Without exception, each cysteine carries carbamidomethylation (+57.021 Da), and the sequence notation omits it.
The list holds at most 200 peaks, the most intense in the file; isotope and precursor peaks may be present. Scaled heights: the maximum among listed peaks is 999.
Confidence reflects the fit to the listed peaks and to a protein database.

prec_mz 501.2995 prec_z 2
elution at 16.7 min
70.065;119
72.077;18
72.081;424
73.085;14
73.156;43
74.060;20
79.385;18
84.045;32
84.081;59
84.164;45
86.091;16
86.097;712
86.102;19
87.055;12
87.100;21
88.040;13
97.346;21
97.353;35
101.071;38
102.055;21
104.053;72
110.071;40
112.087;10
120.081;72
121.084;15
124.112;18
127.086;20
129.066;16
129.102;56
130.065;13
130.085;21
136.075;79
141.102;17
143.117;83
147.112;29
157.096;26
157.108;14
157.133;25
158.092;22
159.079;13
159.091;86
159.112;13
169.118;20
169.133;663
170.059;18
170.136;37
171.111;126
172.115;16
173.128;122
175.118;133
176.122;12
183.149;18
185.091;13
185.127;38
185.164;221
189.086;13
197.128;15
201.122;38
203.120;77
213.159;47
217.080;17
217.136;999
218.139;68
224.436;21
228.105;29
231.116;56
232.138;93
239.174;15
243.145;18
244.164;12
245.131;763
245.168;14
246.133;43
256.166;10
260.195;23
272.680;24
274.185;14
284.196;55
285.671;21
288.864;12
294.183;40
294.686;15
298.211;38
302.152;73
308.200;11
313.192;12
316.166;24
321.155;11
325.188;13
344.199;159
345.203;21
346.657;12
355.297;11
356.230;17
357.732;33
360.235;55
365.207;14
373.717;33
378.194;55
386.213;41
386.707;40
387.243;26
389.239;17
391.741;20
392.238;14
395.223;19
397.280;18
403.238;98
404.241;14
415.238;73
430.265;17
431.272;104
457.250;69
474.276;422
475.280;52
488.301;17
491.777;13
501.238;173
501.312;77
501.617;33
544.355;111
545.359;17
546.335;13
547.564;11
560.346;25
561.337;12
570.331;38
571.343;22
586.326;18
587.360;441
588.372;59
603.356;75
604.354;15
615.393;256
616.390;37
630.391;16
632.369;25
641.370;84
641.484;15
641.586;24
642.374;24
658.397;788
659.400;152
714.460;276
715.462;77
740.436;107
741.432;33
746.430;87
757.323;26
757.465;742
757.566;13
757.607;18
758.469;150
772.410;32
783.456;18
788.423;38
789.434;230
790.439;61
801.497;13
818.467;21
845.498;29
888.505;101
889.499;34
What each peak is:
* 175.12 = y1 +R
* 232.14 = y2 +G
* 403.24 = y3 +K[Carbamyl]
* 474.28 = y4 +A
* 587.36 = y5 +L
* 294.18 = y5^2
* 658.40 = y6 +A
* 757.47 = y7 +V
* 888.51 = y8 +M
* 245.13 = b2 +LM
* 344.20 = b3 +V
* 415.24 = b4 +A
* 157.11 = y1-18
* 158.09 = y1-17
* 386.21 = y3-17
* 457.25 = y4-17
* 570.33 = y5-17
* 285.67 = y5-17^2
* 641.37 = y6-17
* 740.44 = y7-17
* 217.14 = a2
* 387.24 = a4
* 143.12 = int. VA-28
* 157.13 = int. AL-28
* 171.11 = int. VA
* 185.13 = int. AL
* 203.12 = int. MV-28
* 231.12 = int. MV
* 243.15 = int. AK[Carbamyl]
* 256.17 = int. ALA
* 284.20 = int. VAL
* 302.15 = int. MVA
* 356.23 = int. LAK[Carbamyl]
* 72.08 = imm. V
* 86.10 = imm. L/I
* 104.05 = imm. M
* 112.09 = imm. R-17
* 73.09 = imm. V isotope
* 87.10 = imm. L/I isotope
* 172.12 = int. VA isotope
* 176.12 = y1 isotope
* 218.14 = a2 isotope
* 246.13 = b2 isotope
* 294.69 = y5^2 isotope
* 345.20 = b3 isotope
* 404.24 = y3 isotope
* 475.28 = y4 isotope
* 642.37 = y6-17 isotope
* 659.40 = y6 isotope
* 741.43 = y7-17 isotope
* 758.47 = y7 isotope
Putative peptide: LMVALAK[Carbamyl]GR, 90%
Error: -0.7 ppm; Share of listed intensity explained: 60%; Backbone bonds with an ion: 8 of 8; Measured neutral mass: 1000.584 Da

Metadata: The material is from Canis lupus lupus. The sample: material: periodontal ligament stem cells. The peptides result from digestion with trypsin. Spectra from Q Exactive.